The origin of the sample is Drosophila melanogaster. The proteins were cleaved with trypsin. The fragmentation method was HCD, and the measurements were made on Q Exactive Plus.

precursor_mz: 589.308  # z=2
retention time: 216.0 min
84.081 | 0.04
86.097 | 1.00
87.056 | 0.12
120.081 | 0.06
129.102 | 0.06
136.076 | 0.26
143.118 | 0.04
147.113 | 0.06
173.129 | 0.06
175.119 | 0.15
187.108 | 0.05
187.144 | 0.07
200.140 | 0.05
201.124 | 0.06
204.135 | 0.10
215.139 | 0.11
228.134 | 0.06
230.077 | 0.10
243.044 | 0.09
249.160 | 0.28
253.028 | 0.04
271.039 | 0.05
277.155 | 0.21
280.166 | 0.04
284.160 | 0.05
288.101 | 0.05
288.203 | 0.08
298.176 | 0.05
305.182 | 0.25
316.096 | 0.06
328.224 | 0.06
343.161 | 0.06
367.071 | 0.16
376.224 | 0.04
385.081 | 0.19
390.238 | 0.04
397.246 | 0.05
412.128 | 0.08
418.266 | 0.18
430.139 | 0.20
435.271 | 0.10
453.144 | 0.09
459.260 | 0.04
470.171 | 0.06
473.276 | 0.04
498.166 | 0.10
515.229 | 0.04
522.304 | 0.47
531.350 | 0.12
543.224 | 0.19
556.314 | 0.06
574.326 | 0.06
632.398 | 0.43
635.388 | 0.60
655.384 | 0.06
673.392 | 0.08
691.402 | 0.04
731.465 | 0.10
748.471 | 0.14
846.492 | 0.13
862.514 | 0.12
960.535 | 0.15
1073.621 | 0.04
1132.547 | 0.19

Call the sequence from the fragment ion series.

Precursor m/z = 589.308, charge = 2+, neutral mass = 1176.601 Da.

y ladder, read from the C-terminal end, beginning with water plus a proton (19.018):
y1 175.119: +156.101 = R
y2 288.203: +113.084 = L/I
y3 435.271: +147.068 = F
y4 522.304: +87.033 = S
y5 635.388: +113.084 = L/I
y6 748.471: +113.083 = L/I
y7 862.514: +114.043 = N
Intact peptide (MH+) less the final y ion: 315.09 = perhaps C(+125.05) + S (order unknown)

b ions, from the N-terminus, starting at a proton (1.007):
b2 316.096: +315.089 = perhaps C(+125.05) + S (order unknown)
b3 430.139: +114.043 = N
b4 543.224: +113.085 = L/I

Putting the steps together: {315.089}NLLSFLR. This is not a full sequence. I and L are not distinguished.

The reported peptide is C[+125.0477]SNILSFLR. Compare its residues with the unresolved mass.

Gap 315.089 -> C[+125.0477]S (315.089)
Total: 1176.596 Da calculated, 1176.601 Da from the precursor.

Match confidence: very high, 99%
Peak labels:
* 86.10 = L/I immonium
* 635.39 = y5
* 522.30 = y4
* 430.14 = b3
* 543.22 = b4
* 175.12 = y1
* 748.47 = y6
* 862.51 = y7
* 87.06 = N immonium
* 435.27 = y3
* 412.13 = b3-H2O
* 288.20 = y2
* 201.12 = int. LS
* 228.13 = int. NI
* 316.10 = b2
* 120.08 = F immonium
* 173.13 = int. LS-CO
* 288.10 = a2
* 200.14 = int. NI-CO
* 515.23 = a4